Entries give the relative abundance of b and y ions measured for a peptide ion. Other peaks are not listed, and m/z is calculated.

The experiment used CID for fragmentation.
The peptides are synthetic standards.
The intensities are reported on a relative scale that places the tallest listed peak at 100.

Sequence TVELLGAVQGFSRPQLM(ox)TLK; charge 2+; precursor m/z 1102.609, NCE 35
684.393 22 b7
783.461 33 b8
792.431 22 b15++
824.946 11 y15++
846.475 44 y7
848.973 22 b16++
881.488 22 y16++
911.520 11 b9
922.490 22 b17++
938.030 44 y17++
973.014 22 b18++
1002.576 44 y8
1029.556 33 b19++
1052.085 44 y19++
1089.609 11 y9
1236.677 11 y10
1293.698 44 y11
1358.743 100 b13
1421.757 33 y12
1520.825 22 y13
1591.862 11 y14
1648.884 33 y15
1696.938 22 b16

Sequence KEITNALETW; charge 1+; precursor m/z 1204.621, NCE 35
371.229 3 b3
472.277 6 b4
548.271 1 y4
586.320 8 b5
619.309 2 y5
657.357 21 b6
733.352 1 y6
770.441 48 b7
834.399 5 y7
899.483 94 b8
947.483 7 y8
1000.531 100 b9
1076.526 1 y9

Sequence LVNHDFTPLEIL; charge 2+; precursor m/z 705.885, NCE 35
245.186 4 y2
374.229 4 y3
487.313 4 y4
519.274 2 b9++
584.365 87 y5
640.338 100 b11++
649.343 1 y11++
685.413 4 y6
726.357 4 b6
827.405 28 b7
1037.542 6 b9
1166.584 29 b10